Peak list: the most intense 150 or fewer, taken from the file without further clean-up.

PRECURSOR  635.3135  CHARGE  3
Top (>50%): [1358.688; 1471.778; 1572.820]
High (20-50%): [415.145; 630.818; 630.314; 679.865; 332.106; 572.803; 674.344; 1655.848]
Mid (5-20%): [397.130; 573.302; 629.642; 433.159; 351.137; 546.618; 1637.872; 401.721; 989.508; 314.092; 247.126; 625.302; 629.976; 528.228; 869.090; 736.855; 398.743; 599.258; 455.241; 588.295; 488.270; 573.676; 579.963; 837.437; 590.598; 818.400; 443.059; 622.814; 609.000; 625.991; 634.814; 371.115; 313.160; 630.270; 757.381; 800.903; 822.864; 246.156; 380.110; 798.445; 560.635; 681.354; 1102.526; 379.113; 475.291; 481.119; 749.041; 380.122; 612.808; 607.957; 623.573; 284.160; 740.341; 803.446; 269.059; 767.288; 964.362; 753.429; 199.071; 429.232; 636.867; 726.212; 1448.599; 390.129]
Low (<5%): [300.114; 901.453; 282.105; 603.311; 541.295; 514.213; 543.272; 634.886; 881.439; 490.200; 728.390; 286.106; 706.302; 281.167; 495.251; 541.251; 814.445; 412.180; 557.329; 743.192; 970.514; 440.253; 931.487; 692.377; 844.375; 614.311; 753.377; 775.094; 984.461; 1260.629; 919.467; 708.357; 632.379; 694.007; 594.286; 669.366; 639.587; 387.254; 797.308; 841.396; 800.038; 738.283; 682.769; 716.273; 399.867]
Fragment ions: y2 +AR 246.16 | y5 +DIE 603.31 | y6 +A 674.34 | y7++ +K 401.72 | y8 +E 931.49 | y11++ +GVG 572.80 | y12++ +D 630.31 | y13 +V 1358.69 | y14 +I 1471.78 | y15 +T 1572.82 | y16++ +T 837.44 | b3 +DDT 332.11 | b4 +T 433.16 | y9-H2O 970.51 | y16-H2O 1655.85 | b3-H2O 314.09 | b4-H2O 415.15 | b5-H2O 528.23 | p-NH3+++ 629.64 | TIVD internal 429.23 | y11++ isotope 573.30 | p-NH3+++ isotope 629.98 | y12++ isotope 630.82
Match: DDTTIVDGVGEKADIEAR
Probability: 99%
Mods: none; Monoisotopic mass: 1902.9171 Da; Matched intensity: 50%; Cleavages seen: 11 of 17; Protein: Chaperonin GroEL (groEL, B8H163); Protein's organism: Caulobacter vibrioides; Stretches of unproven order: G8-G10, D14-E16, A17-R18

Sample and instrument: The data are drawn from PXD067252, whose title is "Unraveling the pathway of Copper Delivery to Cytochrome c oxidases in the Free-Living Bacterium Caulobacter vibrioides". The material is from Caulobacter vibrioides NA1000. Conditions of this sample: strain: NA1000; material: whole cells. Peptides were produced with trypsin as the protease. Acquired on timsTOF Pro.